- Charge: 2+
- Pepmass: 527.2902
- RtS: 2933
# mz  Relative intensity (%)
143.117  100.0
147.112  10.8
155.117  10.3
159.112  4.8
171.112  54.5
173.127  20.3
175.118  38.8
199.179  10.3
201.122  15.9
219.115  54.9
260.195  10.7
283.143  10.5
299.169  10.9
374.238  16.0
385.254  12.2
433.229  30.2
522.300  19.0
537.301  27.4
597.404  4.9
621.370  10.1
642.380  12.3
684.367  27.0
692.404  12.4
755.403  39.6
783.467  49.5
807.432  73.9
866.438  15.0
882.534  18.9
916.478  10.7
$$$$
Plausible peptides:
- GLQAFYNLK	near certain
Mass error: +0.3 ppm; Backbone bonds with an ion: 7 of 8; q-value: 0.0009; Neutral mass: 1052.566 Da; Residues whose order the peaks leave open: G1-L2
What each peak is: {"a2": 143.12, "y1": 147.11, "b2": 171.11, "y2": 260.20, "b3": 299.17, "y3": 374.24, "y4": 537.30, "y5": 684.37, "y6": 755.40, "y7-NH3": 866.44}
Looks chimeric with: AVVGEVIPIR [z=2] - y1 175.12, y3 385.25, y5 597.40, y7 783.47, y8 882.53

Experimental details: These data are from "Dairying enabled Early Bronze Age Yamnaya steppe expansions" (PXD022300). The digesting enzyme was trypsin. Acquisition was done on Q Exactive HF.